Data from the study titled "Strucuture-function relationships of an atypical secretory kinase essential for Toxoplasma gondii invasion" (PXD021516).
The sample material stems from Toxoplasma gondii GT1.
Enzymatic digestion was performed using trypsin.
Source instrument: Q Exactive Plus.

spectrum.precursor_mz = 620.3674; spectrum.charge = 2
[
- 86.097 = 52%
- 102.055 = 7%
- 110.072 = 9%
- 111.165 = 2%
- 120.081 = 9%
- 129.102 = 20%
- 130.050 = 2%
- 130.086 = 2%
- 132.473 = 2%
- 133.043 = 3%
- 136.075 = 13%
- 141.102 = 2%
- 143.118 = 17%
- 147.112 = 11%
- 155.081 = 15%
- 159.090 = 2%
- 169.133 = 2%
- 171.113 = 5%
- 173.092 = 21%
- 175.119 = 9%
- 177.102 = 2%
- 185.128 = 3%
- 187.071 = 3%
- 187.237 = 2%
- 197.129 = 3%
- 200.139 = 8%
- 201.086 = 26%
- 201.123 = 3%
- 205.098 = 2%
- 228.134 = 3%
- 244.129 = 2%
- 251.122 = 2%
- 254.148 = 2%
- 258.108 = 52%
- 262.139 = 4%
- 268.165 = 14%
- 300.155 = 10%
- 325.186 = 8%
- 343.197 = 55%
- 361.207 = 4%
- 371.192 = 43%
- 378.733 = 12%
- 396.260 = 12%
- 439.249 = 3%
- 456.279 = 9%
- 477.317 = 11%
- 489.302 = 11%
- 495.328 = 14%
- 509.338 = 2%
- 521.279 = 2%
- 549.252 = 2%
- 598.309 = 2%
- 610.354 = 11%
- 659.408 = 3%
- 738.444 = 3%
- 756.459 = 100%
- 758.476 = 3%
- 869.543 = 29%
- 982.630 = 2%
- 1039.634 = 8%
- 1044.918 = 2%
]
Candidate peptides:
  AEGIIPGIKVDK [99%]
PTMs: none | Molecular formula: C56H98N14O17 | Calculated mass: 1238.7234 Da | Explained intensity: 82% | Backbone bonds with an ion: 9 of 11 | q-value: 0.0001 | From protein: Fructose-bisphosphate aldolase 1 (ald-1, Q8I8I2) | Organism: Toxoplasma gondii | Observed mass: 1238.720 Da | Residues whose order the peaks leave open: A1-E2, G7-I8
Fragment assignments:
mz,ion
86.097,immonium L/I
102.055,immonium E
129.102,y1-H2O
130.086,y1-NH3
143.118,internal GI-CO
147.112,y1
155.081,internal PG
171.113,internal GI
173.092,a2
187.071,internal EG
201.086,b2
244.129,y2-H2O
258.108,b3
262.139,y2
268.165,internal IPG
300.155,internal EGI
343.197,y3-H2O
361.207,y3
371.192,b4
378.733,y7^2
396.260,internal PGIK
456.279,internal IKVD
489.302,y4
495.328,internal PGIKV
610.354,internal PGIKVD
659.408,y6
738.444,y7-H2O
756.459,y7
869.543,y8
982.630,y9